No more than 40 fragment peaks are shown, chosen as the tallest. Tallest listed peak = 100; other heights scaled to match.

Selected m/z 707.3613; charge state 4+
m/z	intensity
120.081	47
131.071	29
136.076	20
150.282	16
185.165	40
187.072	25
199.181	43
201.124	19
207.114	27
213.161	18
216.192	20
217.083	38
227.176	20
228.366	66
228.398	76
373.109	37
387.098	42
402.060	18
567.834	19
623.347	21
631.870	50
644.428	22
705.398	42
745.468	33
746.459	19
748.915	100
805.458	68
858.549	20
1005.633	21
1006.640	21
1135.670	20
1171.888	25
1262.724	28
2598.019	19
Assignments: imm F at 120.08, internal-GE at 187.07, a2 at 199.18, internal-IS at 201.12, internal-SE at 217.08, b2 at 227.18, y10(2+) at 567.83, y11-NH3(2+) at 623.35, y11(2+) at 631.87, y12(2+) at 705.40, y7 at 745.47, y13(2+) at 748.92, y14(2+) at 805.46, y8 at 858.55, y11 at 1262.72
Rank 1: LISEVDSDGDGEISFQEFLTAAKKAR - highly likely
Modifications: none
Calculated monoisotopic mass: 2825.4083 Da
Explained intensity: 51%
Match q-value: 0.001
From protein: Calmodulin-like protein 5 (CALML5, Q9NZT1)
Protein positions: 52-77
Species: Homo sapiens
Precursor neutral mass: 2825.416 Da
Residues the ladder does not order: S3-E12, E17-F18, T20-R26

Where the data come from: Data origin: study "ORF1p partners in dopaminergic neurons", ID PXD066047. Species in the dataset: Homo sapiens and Mus musculus. The study identifies protein partners of endogenous LINE-1 ORF1p in differentiated dopaminergic neurons (human LUHMES and mouse MN9D) by immunoprecipitation with ORF1p antibodies versus rabbit IgG control, followed by quantitative LC-MS/MS. The sample: material: differentiated dopaminergic neurons. Peptides were generated by digestion with trypsin. Fragmentation: HCD; instrument: Orbitrap Exploris 480.